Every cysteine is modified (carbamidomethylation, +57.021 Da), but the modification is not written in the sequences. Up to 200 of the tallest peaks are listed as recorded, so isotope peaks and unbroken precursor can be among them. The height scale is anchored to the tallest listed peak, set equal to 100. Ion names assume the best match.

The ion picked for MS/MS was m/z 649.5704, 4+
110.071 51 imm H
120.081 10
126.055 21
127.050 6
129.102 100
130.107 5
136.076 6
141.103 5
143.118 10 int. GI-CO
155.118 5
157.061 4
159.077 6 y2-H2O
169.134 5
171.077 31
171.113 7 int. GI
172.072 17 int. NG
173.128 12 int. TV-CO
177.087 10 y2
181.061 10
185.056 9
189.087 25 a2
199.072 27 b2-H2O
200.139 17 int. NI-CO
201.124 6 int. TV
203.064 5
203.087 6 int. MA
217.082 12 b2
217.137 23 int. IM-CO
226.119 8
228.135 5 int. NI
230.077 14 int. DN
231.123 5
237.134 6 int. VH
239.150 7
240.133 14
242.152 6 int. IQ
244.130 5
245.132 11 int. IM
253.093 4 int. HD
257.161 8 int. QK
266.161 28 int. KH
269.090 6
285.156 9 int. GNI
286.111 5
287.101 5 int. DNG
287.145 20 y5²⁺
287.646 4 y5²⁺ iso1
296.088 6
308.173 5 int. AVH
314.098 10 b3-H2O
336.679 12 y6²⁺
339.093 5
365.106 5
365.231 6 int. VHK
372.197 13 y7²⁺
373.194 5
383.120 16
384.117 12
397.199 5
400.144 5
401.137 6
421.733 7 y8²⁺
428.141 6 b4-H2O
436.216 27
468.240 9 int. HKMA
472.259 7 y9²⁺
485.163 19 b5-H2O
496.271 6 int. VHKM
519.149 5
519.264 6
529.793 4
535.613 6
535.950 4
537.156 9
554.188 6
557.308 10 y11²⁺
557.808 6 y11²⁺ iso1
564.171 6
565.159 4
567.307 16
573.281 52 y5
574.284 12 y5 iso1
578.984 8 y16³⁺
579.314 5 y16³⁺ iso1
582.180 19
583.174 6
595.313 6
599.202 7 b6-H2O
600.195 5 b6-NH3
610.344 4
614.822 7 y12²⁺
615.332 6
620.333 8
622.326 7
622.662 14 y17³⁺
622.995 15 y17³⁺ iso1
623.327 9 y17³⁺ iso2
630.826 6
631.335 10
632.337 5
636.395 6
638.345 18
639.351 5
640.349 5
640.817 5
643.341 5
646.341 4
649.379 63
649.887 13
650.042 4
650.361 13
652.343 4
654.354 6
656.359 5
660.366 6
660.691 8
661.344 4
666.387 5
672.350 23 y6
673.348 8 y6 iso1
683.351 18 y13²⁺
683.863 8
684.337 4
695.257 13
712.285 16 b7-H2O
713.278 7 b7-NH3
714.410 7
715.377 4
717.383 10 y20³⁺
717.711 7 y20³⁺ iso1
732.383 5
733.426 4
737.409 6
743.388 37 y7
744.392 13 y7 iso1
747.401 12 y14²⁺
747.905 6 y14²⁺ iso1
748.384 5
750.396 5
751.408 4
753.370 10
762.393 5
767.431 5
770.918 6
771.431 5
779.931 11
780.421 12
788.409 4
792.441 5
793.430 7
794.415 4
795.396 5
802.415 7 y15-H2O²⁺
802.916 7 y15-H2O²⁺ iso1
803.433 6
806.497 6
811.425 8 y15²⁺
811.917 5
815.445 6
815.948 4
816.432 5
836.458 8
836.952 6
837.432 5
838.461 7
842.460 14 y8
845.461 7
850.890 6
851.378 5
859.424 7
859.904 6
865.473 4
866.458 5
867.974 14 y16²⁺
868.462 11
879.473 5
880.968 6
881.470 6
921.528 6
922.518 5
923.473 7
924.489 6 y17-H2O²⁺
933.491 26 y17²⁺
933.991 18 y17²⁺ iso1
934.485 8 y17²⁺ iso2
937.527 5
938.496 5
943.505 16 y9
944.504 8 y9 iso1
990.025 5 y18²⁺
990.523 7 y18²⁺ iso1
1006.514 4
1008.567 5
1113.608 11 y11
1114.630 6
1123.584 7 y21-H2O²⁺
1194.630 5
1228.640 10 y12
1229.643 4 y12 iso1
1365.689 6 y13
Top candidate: ESDNGNIMIQKHDGITVAVHKMAS
Reliability: 0.99
Modified residues: none
Precursor mass error: -2.2 ppm
Bond coverage: 16 of 23
Species: Homo sapiens

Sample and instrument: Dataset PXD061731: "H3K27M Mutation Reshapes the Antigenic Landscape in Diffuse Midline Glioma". The specimen is from Homo sapiens. A protease was not used on the sample before the peptides were measured. The mass spectrometer used was Orbitrap Exploris 480, with HCD as the fragmentation method.